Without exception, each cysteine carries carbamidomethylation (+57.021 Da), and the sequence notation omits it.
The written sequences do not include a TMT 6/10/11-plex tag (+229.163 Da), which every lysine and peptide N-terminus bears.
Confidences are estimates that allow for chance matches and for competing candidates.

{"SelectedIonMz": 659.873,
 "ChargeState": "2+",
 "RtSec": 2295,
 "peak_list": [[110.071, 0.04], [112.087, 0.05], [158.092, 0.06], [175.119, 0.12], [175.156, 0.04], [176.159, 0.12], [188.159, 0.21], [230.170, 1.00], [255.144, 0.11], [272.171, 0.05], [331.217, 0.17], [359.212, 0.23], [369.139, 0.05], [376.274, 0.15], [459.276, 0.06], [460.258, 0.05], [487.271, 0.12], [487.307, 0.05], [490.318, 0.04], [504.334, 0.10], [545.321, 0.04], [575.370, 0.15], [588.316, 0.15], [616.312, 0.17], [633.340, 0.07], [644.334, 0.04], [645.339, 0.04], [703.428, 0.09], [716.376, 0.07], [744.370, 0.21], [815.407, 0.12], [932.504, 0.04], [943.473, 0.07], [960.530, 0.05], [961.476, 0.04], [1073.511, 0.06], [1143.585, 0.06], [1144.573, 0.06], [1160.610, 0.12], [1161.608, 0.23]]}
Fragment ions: 376.27 is y1+; 504.33 is y2+; 575.37 is y3+; 703.43 is y4+; 960.53 is y6+; 359.21 is b1+; 487.27 is b2+; 616.31 is b3+; 744.37 is b4+; 815.41 is b5+; 943.47 is b6+; 487.31 is y2-NH3+; 331.22 is a1+; 459.28 is a2+; 588.32 is a3+; 716.38 is a4+; 230.17 is cleaved tag
First choice: EQEQAQK
Conf.: secure, 99%
Not ruled out: none found
Modifications: only the fixed ones; Molecular formula: C50[13C]8H97N13[15N]2O19; Explained intensity: 63%; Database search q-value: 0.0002; Taxon: Homo sapiens; Measured neutral mass: 1317.731 Da

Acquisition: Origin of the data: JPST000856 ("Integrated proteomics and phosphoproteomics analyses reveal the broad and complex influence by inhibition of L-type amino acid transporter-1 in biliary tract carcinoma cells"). Source organism: Homo sapiens. Experimental condition: strain: KKU-100; material: biliary tract cancer cells; extract: whole proteome. Protease: trypsin. The mass spectrometer was Q Exactive.